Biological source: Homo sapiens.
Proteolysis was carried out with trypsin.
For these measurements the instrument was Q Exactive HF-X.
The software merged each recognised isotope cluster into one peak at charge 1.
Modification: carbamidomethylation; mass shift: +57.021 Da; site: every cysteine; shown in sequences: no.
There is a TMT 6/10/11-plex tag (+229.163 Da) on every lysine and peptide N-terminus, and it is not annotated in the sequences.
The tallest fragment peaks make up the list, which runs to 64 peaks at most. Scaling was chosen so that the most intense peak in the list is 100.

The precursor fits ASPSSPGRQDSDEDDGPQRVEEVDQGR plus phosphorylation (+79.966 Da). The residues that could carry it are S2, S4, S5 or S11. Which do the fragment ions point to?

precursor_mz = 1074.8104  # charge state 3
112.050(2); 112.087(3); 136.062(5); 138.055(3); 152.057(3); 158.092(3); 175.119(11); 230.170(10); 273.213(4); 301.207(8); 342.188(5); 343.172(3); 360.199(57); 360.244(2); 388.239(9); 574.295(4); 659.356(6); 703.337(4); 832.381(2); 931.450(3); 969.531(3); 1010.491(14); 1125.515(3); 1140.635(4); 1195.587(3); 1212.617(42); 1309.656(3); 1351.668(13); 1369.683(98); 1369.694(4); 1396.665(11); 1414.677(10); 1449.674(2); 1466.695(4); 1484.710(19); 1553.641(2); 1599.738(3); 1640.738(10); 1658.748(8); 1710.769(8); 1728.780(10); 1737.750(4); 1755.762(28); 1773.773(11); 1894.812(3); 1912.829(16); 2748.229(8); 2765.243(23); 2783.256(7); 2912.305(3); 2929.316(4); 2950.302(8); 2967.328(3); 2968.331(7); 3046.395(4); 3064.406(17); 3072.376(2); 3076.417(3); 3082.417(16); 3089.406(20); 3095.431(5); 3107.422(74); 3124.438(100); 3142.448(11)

b(5) at 659.356, b(8) at 969.531 and b(10) at 1212.617 will fit S11 but will not fit S5. Modification at S11 explains b(5) at 659.356, b(8) at 969.531 and b(10) at 1212.617; modification at S4 does not. On the basis of b(2) at 388.239, b(5) at 659.356 and b(10) at 1212.617, the site that fits is S11, not S2. S11 bears the modification, and the peptide is ASPSSPGRQDS(ph)DEDDGPQRVEEVDQGR.

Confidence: near certain, 99%
Fragment assignments:
mz,ion
112.087,immonium R-NH3
158.092,y(1)-NH3
175.119,y(1)
230.170,tag ion
273.213,a(1)
301.207,b(1)
342.188,y(3)-H2O
343.172,y(3)-NH3
360.199,y(3)
360.244,a(2)
388.239,b(2)
574.295,y(5)
659.356,b(5)
703.337,y(6)
832.381,y(7)
931.450,y(8)
969.531,b(8)
1195.587,b(10)-NH3
1212.617,b(10)
1351.668,y(12)-H2O
1369.683,y(12)
1396.665,b(12)-H3PO4
1466.695,y(13)-H2O
1484.710,y(13)
1599.738,y(14)
1640.738,b(14)-H3PO4
1710.769,y(15)-H2O
1728.780,y(15)
1755.762,b(15)-H3PO4
1912.829,y(17)-H3PO4
2765.243,b(24)-H3PO4
2950.302,b(26)-H3PO4